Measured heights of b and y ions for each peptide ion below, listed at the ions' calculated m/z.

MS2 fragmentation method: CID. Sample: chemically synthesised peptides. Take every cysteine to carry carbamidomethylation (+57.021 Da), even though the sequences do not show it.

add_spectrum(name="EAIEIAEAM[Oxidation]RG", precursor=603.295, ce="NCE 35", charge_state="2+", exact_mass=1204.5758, mass=np.array([201.087, 232.140, 314.171, 325.650, 379.176, 382.192, 443.214, 446.713, 450.213, 503.255, 538.774, 556.298, 565.779, 579.255, 627.335, 650.293, 756.377, 763.377, 827.415, 892.419, 974.450, 1005.503, 1076.541]), ab=np.array([60, 80, 90, 10, 220, 20, 210, 70, 470, 230, 769, 420, 589, 549, 220, 999, 150, 390, 100, 380, 360, 40, 20]), annotation=["b2", "y2", "b3", "y6++", "y3", "y7++", "b4", "y8++", "y4", "y9++", "y10++", "b5", "b10++", "y5", "b6", "y6", "b7", "y7", "b8", "y8", "b9", "y9", "y10"])

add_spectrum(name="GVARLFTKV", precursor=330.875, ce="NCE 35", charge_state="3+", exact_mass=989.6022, mass=np.array([157.097, 249.163, 322.698, 347.229, 382.245, 417.763, 494.297]), ab=np.array([243, 29, 57, 43, 43, 999, 29]), annotation=["b2", "b5++", "b6++", "y3", "y6++", "y7++", "y4"])

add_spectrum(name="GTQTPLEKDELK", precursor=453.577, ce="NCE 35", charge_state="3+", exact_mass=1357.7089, mass=np.array([159.076, 260.197, 316.684, 388.183, 389.239, 486.274, 504.266, 536.798, 550.267, 598.320, 600.827, 606.809, 651.351]), ab=np.array([80, 120, 10, 10, 30, 50, 10, 230, 30, 30, 999, 20, 20]), annotation=["b2", "y2", "y5++", "b4", "y3", "y8++", "y4", "y9++", "b10++", "b6", "y10++", "b11++", "y11++"])

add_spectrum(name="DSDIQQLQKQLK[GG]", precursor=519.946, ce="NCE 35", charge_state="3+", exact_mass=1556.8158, mass=np.array([203.066, 261.156, 315.700, 318.093, 379.730, 431.177, 436.272, 500.301, 502.298, 559.236, 564.330, 620.872, 630.393, 649.341, 678.386, 687.294, 721.902, 758.452, 800.378, 871.536]), ab=np.array([110, 20, 40, 100, 70, 80, 170, 280, 100, 30, 430, 340, 70, 60, 999, 60, 50, 50, 20, 10]), annotation=["b2", "y1", "y4++", "b3", "y5++", "b4", "y6++", "y7++", "y3", "b5", "y8++", "y9++", "y4", "b11++", "y10++", "b6", "y11++", "y5", "b7", "y6"])

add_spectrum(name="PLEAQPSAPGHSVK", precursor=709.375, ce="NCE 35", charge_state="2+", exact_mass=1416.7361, mass=np.array([211.144, 333.213, 340.187, 411.224, 504.267, 539.282, 586.788, 604.307, 624.346, 636.335, 660.849, 695.383, 782.416, 794.404, 879.468, 1007.527, 1078.564, 1085.537, 1172.569, 1207.607, 1271.638]), ab=np.array([20, 20, 80, 100, 20, 330, 20, 30, 190, 40, 30, 40, 30, 80, 999, 60, 80, 40, 10, 40, 20]), annotation=["b2", "y3", "b3", "b4", "y10++", "b5", "b12++", "y12++", "y6", "b6", "y13++", "y7", "y8", "b8", "y9", "y10", "y11", "b11", "b12", "y12", "b13"])

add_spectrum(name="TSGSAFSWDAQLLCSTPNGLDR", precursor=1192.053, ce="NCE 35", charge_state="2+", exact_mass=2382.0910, mass=np.array([460.251, 551.246, 574.294, 638.278, 671.347, 687.346, 772.395, 824.357, 859.427, 916.933, 939.384, 1010.421, 1019.457, 1025.986, 1069.502, 1098.013, 1132.542, 1138.480, 1141.529, 1245.626, 1251.564, 1364.648, 1373.684, 1444.721, 1524.679, 1559.748, 1611.711, 1712.758, 1745.828, 1832.860, 1923.854, 1979.928]), ab=np.array([20, 20, 20, 10, 629, 20, 220, 30, 420, 20, 90, 40, 999, 30, 20, 60, 509, 110, 20, 420, 170, 250, 210, 310, 160, 340, 90, 190, 140, 270, 30, 60]), annotation=["y4", "b6", "y5", "b7", "y6", "y12++", "y7", "b8", "y8", "y16++", "b9", "b10", "y9", "y18++", "y19++", "y20++", "y10", "b11", "y21++", "y11", "b12", "b13", "y12", "y13", "b14", "y14", "b15", "b16", "y15", "y16", "b18", "y17"])

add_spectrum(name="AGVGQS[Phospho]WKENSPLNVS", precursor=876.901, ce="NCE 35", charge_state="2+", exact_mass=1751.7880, mass=np.array([319.161, 413.214, 494.259, 512.218, 529.298, 580.213, 612.756, 616.330, 661.282, 717.824, 730.373, 734.827, 763.338, 766.292, 774.846, 812.872, 824.380, 841.383, 859.416, 894.387, 987.511, 1023.430, 1137.472, 1173.590, 1224.505, 1340.588, 1434.641]), ab=np.array([20, 60, 10, 30, 240, 10, 20, 90, 40, 210, 40, 20, 100, 669, 929, 30, 999, 40, 310, 50, 90, 40, 130, 60, 250, 40, 80]), annotation=["y3", "b5", "y9++", "b9++", "y5", "b6", "b11++", "y6", "b12++", "b13++", "y7", "y12++", "y13++", "b7", "b14++", "y14++", "b15++", "y15++", "y8", "b8", "y9", "b9", "b10", "y10", "b11", "y11", "b13"])